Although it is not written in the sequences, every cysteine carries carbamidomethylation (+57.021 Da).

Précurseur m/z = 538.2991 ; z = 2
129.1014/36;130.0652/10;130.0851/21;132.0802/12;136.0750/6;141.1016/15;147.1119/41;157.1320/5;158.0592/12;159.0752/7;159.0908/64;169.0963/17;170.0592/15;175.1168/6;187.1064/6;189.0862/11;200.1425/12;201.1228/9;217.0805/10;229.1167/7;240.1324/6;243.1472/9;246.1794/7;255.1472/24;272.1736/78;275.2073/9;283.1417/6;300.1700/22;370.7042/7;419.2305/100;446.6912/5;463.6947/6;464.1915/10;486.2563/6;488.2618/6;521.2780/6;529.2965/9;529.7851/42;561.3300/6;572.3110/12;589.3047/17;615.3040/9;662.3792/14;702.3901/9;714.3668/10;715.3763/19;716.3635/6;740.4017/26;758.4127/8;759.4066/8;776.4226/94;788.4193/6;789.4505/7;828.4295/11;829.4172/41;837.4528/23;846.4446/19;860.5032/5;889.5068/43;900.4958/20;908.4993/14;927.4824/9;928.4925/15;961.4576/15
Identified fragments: 129.1014 is y1-H2O; 130.0851 is y1-NH3; 147.1119 is y1; 159.0908 is imm W; 272.1736 is a2; 275.2073 is y2; 300.1700 is b2; 529.2965 is precursor-H2O^2; 529.7851 is precursor-NH3^2; 561.3300 is y5; 662.3792 is y6; 758.4127 is y7-H2O; 776.4226 is y7; 889.5068 is y8
Peptide matches: {"WLNTNATKK": 0.99}
Chemical formula: C48H78N14O14
Calculated monoisotopic mass: 1074.5822 Da
Error: +1.4 ppm
Intensity explained: 43%
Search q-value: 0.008
Order taken from the database: N5-T7

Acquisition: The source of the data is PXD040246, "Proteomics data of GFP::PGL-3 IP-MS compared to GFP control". The sample originates from Caenorhabditis elegans. Immunoprecipitation-mass spectrometry was used to identify protein components of PGL granules in heat-stressed Caenorhabditis elegans embryos. GFP::PGL-3 was pulled down with GFP-Trap beads from extracts of embryos grown at 26 °C and compared with a GFP-only control pull-down. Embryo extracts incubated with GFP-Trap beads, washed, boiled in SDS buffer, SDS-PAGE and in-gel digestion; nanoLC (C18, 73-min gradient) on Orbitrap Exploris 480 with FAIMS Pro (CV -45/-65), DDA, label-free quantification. Experimental condition: material: embryos; treatment: heat stress (26 °C); extract: GFP-Trap immunoprecipitation. The sample was digested using trypsin. Peptides were fragmented with HCD and the spectra were recorded on Orbitrap Exploris 480.